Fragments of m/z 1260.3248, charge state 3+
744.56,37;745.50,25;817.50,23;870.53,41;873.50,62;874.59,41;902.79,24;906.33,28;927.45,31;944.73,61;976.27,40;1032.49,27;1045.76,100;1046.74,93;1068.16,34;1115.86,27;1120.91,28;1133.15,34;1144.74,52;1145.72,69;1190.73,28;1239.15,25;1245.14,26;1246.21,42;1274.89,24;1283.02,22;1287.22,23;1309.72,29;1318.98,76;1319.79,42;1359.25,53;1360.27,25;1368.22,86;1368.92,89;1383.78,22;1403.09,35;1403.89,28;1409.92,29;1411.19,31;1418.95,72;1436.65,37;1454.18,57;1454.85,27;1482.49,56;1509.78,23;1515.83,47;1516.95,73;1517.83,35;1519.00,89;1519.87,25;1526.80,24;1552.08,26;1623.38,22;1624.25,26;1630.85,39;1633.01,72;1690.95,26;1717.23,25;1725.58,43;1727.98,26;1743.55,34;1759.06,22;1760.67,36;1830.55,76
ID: LN[+0.9840]GGAM[+15.9949]RVPTPNVSLVDLVAELNQEVTAEEVNAALK, 40%; or LNGGAM[+15.9949]RVPTPNVSLVDLVAELNQEVTAEEVNAALK at M+1, 15%; or LNGGAM[+15.9949]RVPTPNVSLVDLVAELNQEVTAEEVN[+0.9840]AALK, 10%; or LNGGAM[+15.9949]RVPTPN[+0.9840]VSLVDLVAELNQEVTAEEVNAALK, 10%
Marked peaks under the best match:
| m/z | ion |
|---|---|
| 744.56 | y7 |
| 873.50 | y8 |
| 874.59 | y8 iso1 |
| 944.73 | y9 |
| 976.27 | b19^2 |
| 1045.76 | y10 |
| 1144.74 | y11 |
| 1454.18 | b28^2 |
| 1482.49 | y28^2 |
| 1515.83 | y14 |
| 1623.38 | b31-18^2 |
| 1760.67 | b34^2 |

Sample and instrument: The biological source of the sample is Bacillus subtilis subsp. subtilis str. 168. The sample: strain: 168 trp+; material: cells (intracellular proteins); extract: Lys-C digest; method: LTQ Orbitrap Elite, CID. Fragmented using CID. Low-resolution MS/MS; allow 0.5 m/z on fragment masses.